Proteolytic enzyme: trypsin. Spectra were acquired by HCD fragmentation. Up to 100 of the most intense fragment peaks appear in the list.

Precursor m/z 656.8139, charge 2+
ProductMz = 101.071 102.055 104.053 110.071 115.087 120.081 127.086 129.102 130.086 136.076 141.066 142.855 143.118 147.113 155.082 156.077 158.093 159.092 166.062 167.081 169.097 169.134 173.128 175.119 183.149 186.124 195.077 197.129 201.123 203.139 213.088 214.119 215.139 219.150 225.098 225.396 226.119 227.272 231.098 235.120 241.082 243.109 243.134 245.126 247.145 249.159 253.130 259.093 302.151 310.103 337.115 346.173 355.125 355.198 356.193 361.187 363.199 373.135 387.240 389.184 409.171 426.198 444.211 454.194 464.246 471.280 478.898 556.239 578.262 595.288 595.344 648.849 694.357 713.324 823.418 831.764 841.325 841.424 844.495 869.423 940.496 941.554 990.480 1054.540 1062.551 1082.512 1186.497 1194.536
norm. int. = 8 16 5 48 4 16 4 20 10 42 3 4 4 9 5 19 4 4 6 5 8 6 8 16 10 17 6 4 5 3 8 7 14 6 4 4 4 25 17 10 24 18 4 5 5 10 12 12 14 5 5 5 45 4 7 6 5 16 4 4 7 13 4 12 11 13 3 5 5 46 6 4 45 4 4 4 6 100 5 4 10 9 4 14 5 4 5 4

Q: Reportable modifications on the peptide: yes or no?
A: No reportable modification.

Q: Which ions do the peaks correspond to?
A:
mz,ion
175.12,y1
363.20,y3
464.25,y4
595.29,y5
694.36,y6
841.42,y7
940.50,y8
1054.54,y9
259.09,b2
373.14,b3
158.09,y1-NH3
245.13,y2-NH3
346.17,y3-NH3
578.26,y5-NH3
823.42,y7-H2O
241.08,b2-H2O
355.13,b3-H2O
454.19,b4-H2O
102.06,a1
231.10,a2
186.12,internal NV-CO
214.12,internal NV
219.15,internal VF-CO
247.15,internal VF
361.19,internal NVF
104.05,imm. M
120.08,imm. F

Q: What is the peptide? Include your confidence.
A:
1) EENVFVMTTSR, confident

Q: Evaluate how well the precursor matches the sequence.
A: Calculated m/z 656.8137 implies an error of +0.3 ppm.

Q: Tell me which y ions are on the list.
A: y1, y3, y4, y5, y6, y7, y8 and y9.

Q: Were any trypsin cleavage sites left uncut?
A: Zero missed sites.